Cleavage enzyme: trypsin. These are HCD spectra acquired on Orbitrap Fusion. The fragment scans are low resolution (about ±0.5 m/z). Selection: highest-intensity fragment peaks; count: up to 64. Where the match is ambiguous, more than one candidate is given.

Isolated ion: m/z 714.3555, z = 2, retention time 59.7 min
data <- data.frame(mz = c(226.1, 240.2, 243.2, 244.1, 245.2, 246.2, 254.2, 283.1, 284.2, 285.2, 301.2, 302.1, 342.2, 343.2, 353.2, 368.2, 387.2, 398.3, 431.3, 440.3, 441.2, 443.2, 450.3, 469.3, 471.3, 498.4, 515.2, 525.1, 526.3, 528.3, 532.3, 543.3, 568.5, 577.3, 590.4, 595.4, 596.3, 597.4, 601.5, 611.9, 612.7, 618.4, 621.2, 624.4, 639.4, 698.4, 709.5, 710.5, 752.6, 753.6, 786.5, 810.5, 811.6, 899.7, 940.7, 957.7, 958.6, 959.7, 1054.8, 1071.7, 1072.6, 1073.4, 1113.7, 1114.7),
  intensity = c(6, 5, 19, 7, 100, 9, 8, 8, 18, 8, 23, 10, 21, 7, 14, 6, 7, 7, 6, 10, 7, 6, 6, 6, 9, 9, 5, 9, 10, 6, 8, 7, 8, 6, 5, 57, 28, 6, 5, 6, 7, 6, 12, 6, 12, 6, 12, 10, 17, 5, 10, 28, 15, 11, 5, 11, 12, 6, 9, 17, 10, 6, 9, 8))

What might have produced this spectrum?
- GIWNFTNPGVVSH | 99%

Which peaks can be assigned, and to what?
y2 (243.2), y3 (342.2), y5 (498.4), y6 (595.4), y7 (709.5), y8 (810.5), y9 (957.7), y10 (1071.7), b4 (471.3), b5 (618.4), y2-NH3 (226.1), y6-H2O (577.3), b5-NH3 (601.5), a4 (443.2), a5 (590.4), y6+i (596.3), y8+i (811.6), y10+i (1072.6)

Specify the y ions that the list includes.
y2, y3, y5, y6, y7, y8, y9 and y10.